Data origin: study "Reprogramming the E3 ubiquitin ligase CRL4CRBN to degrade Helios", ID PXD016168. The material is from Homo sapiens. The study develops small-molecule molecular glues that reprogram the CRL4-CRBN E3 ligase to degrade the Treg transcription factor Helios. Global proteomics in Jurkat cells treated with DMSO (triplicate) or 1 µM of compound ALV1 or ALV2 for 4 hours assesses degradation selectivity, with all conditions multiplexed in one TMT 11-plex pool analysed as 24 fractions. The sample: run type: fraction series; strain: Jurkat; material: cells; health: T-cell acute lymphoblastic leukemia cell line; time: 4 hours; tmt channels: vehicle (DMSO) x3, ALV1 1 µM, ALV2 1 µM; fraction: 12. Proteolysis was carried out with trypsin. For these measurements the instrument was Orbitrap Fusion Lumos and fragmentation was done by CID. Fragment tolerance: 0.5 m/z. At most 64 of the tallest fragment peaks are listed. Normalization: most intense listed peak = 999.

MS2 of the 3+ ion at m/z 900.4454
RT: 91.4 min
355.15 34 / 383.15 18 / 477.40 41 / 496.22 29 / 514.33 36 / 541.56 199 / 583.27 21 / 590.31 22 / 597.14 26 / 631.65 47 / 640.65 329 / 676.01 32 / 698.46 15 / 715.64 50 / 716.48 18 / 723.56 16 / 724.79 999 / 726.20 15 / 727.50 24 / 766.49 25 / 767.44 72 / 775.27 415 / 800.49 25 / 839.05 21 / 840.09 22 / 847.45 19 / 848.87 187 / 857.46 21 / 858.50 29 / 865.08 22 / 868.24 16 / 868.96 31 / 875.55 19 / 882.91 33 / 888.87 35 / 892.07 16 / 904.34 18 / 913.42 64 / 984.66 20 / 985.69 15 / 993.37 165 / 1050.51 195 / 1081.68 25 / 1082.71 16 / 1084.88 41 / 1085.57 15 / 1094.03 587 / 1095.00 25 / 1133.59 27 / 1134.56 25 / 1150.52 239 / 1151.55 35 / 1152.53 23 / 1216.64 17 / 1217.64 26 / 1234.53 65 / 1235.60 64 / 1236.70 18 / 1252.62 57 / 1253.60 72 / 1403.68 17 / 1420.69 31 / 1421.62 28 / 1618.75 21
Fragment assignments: y2 +TK[+229.1629] at 477.40 | y4 +HL at 727.50 | y6 +QE at 984.66 | y7 +P at 1081.68 | y7^2+ at 541.56 | y9^2+ +PT at 640.65 | y11^2+ +PA at 724.79 | y12^2+ +T at 775.27 | y13^2+ +F at 848.87 | y15^2+ +C[+57.0215]E at 993.37 | y16^2+ +N at 1050.51 | y17^2+ +S at 1094.03 | y18^2+ +L at 1150.52 | b5 at 514.33 | b10 at 1151.55 | b11 +T at 1252.62 | b13 +PA at 1420.69 | b15 +PT at 1618.75 | b5-H2O at 496.22 | b6-H2O at 583.27 | b10-H2O at 1133.59 | y6 isotope at 985.69 | y7 isotope at 1082.71 | b10 isotope at 1152.53 | b13 isotope at 1421.62
Proposed peptide: EGDVLSNC[+57.0215]EFTPAPTPQEHLTK[+229.1629]
Est. probability: 99%
Modifications: carbamidomethylation on C8 and a TMT 6/10/11-plex tag on K22; Chemical formula: C114[13C]4H184N29[15N]O40S; Calculated mass: 2698.3111 Da; Error: +1.2 ppm; Matched intensity: 76%; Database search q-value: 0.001; Observed mass: 2698.314 Da; Order taken from the database: E1-V4, C8-E9, P12-A13, P14-T15, Q17-E18, H19-L20, T21-K22